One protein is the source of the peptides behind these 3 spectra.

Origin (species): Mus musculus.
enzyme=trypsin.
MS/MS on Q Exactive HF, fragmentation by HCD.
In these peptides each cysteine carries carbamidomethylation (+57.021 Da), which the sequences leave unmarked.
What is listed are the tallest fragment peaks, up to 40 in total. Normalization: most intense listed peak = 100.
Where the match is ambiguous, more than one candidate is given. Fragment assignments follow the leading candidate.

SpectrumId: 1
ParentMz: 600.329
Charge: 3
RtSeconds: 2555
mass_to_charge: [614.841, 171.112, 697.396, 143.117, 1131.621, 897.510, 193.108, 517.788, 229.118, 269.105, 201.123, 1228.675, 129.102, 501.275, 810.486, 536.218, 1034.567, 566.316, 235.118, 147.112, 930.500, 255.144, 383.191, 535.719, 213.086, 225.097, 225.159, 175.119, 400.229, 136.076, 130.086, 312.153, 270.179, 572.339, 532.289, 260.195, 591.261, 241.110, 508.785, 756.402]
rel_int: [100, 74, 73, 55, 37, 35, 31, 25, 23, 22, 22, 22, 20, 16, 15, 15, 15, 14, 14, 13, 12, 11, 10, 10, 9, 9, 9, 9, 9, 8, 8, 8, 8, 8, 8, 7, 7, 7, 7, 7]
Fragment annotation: 143.117 = a2+; 171.112 = b2+; 175.119 = y1+; 201.123 = internal-SL; 225.097 = internal-HS; 229.118 = internal-VE; 235.118 = internal-PH; 255.144 = y2-NH3+; 270.179 = b3+; 400.229 = y4+; 501.275 = y5+; 508.785 = y10-H2O++; 517.788 = y10++; 532.289 = internal-PPHSL; 566.316 = y11++; 614.841 = y12++; 697.396 = y7+; 756.402 = y15-H2O++; 810.486 = y8+; 897.510 = y9+; 1034.567 = y10+; 1131.621 = y11+; 1228.675 = y12+
Suggested sequence: VAVETAPPHSLPVTGAPR
Confidence: secure

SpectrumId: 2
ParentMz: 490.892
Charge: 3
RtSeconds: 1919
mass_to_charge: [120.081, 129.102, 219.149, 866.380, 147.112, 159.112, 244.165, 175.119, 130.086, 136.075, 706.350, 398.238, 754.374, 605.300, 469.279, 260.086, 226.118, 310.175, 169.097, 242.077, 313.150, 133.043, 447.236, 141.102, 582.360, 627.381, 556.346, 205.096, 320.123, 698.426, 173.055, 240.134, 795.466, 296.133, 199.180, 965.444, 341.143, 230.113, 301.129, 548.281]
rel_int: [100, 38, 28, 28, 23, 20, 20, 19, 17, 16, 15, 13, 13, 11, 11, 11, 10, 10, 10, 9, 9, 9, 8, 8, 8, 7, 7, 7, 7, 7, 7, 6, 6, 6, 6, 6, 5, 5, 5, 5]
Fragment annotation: 120.081 = immonium F; 129.102 = y1-H2O+; 130.086 = y1-NH3+; 133.043 = immonium C(cam); 136.075 = immonium Y; 147.112 = y1+; 173.055 = internal-GD; 205.096 = internal-FG; 219.149 = a2+; 242.077 = internal-GDS-H2O; 260.086 = internal-GDS; 296.133 = internal-GTH; 301.129 = internal-HY; 310.175 = y2+; 320.123 = internal-FGD; 447.236 = y3+; 548.281 = y4+; 605.300 = b6+; 706.350 = y6+; 866.380 = b8+; 965.444 = y8+
Suggested sequence: VFGDSVCTGTHYK
Confidence: secure

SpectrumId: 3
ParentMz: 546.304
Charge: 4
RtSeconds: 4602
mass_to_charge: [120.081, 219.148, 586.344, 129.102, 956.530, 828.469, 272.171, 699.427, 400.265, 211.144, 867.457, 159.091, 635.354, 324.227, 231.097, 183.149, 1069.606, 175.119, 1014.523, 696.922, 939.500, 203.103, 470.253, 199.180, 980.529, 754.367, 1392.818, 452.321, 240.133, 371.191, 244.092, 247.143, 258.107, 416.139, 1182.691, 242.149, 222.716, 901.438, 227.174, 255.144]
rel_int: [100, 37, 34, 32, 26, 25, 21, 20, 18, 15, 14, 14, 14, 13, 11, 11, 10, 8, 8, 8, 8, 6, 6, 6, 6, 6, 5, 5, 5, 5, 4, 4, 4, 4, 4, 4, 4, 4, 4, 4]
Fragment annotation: 120.081 = immonium F; 159.091 = immonium W; 175.119 = y1+; 183.149 = internal-PL-CO; 199.180 = internal-LL-CO; 211.144 = internal-PL; 219.148 = a2+; 227.174 = internal-LL; 242.149 = internal-IQ; 244.092 = internal-NE; 247.143 = b2+; 255.144 = y2-NH3+; 258.107 = internal-QE; 272.171 = y2+; 324.227 = internal-PLL; 371.191 = internal-IQE; 400.265 = y3+; 416.139 = internal-GDNE; 452.321 = internal-KPLL; 470.253 = y7-NH3++; 586.344 = y4+; 696.922 = y11++; 699.427 = y5+; 828.469 = y6+; 939.500 = y7-NH3+; 956.530 = y7+; 1069.606 = y8+; 1182.691 = y9+
Suggested sequence: VFGDNEKPLLIQELWKPR
Confidence: secure

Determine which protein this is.
Ras-associating and dilute domain-containing protein (Radil, Q69Z89).

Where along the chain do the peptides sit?
VFGDSVCTGTHYK (96-108), VFGDNEKPLLIQELWKPR (162-179), VAVETAPPHSLPVTGAPR (881-898).

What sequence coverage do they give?
Together they cover 49 out of 1099 residues (4%).